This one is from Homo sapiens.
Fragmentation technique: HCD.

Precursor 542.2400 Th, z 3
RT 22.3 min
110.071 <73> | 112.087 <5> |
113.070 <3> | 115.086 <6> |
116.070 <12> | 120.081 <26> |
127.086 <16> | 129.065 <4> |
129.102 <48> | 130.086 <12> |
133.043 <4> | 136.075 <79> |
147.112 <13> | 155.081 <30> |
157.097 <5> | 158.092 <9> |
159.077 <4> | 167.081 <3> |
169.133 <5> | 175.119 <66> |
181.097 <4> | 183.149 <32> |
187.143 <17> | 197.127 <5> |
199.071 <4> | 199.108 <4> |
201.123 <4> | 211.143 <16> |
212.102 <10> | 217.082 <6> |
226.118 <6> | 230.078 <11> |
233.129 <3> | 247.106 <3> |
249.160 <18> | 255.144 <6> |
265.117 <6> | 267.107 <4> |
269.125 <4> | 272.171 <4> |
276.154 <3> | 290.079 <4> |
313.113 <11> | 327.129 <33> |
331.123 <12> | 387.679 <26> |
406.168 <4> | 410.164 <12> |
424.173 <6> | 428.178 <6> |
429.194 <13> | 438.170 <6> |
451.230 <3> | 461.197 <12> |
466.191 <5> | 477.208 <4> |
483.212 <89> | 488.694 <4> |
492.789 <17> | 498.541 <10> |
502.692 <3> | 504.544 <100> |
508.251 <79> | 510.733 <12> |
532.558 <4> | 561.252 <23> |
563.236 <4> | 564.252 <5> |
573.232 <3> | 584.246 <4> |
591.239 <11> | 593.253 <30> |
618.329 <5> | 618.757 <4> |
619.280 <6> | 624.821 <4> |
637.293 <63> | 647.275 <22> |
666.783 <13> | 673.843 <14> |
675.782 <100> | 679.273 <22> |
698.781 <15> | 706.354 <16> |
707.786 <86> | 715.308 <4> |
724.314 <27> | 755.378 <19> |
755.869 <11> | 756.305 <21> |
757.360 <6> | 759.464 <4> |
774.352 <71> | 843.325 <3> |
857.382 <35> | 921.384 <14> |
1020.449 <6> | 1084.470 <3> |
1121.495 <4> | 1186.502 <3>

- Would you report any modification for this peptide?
  Yes, it carries oxidation on M8.

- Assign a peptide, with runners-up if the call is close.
  1) LPGGDTYM(+15.99)HEGFER (0.99)

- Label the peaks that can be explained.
  y1 = 175.119, y3 = 451.230, y3²⁺ = 226.118, y4 = 508.251, y5 = 637.293, y6 = 774.352, y6²⁺ = 387.679, y7 = 921.384, y7²⁺ = 461.197, y9²⁺ = 593.253, y11²⁺ = 679.273, y12²⁺ = 707.786, y13³⁺ = 504.544, b2 = 211.143, y1-NH3 = 158.092, y5-H2O = 619.280, y8-CH4SO = 1020.449, y9-CH4SO = 1121.495, y9-CH4SO²⁺ = 561.252, y9-H2O²⁺ = 584.246, y11-CH4SO²⁺ = 647.275, y12-H2O²⁺ = 698.781, a2 = 183.149, int(PG-CO) = 127.086, int(PG) = 155.081, int(DT-H2O) = 199.071, int(PGG) = 212.102, int(DT) = 217.082, int(GGD) = 230.078, int(TY-H2O) = 247.106, int(TY) = 265.117, int(HE) = 267.107, int(PGGD) = 327.129, int(GGDT) = 331.123, int(PGGDT) = 428.178, int(PGGDTY) = 591.239, H immonium = 110.071, R-NH3 immonium = 112.087, F immonium = 120.081, Y immonium = 136.075